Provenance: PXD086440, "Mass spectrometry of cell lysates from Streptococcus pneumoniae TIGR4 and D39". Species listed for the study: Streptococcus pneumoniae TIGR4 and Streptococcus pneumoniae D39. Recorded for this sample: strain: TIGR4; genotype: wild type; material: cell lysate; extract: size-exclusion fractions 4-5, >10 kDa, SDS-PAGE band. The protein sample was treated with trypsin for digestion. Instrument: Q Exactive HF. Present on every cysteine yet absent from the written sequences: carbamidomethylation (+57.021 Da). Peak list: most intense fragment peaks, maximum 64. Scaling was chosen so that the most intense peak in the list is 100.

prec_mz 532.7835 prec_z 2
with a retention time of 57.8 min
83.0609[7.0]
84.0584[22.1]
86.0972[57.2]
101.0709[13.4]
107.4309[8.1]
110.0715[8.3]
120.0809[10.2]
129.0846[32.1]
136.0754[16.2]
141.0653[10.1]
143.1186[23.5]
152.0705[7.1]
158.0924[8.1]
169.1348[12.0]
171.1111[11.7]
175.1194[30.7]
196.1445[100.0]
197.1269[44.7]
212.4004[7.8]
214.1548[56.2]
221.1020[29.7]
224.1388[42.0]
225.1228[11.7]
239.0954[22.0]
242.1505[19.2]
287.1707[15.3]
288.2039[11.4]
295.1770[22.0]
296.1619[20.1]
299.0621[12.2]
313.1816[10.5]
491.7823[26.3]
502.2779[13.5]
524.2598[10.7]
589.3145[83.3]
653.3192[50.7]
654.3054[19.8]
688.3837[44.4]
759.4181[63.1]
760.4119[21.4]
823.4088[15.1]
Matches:
1. QLAVSM(ox)MIR, probability 0.50
2. QLAVSMM(ox)IR, probability 0.45
Protein match: Aminopeptidase (pepN, A0A0H2ZN13)
Explained peaks (first sequence): imm. L/I (86.0972); a1 (101.0709); y1-NH3 (158.0924); y1 (175.1194); a2 (214.1548); b2-H2O (224.1388); b2-NH3 (225.1228); b2 (242.1505); y2 (288.2039); b3-H2O (295.1770); b3-NH3 (296.1619); b3 (313.1816); y4-CH4SO (502.2779); prec-NH3²⁺ (524.2598); y5-CH4SO (589.3145); y5 (653.3192); y6-CH4SO (688.3837); y7-CH4SO (759.4181); y7 (823.4088)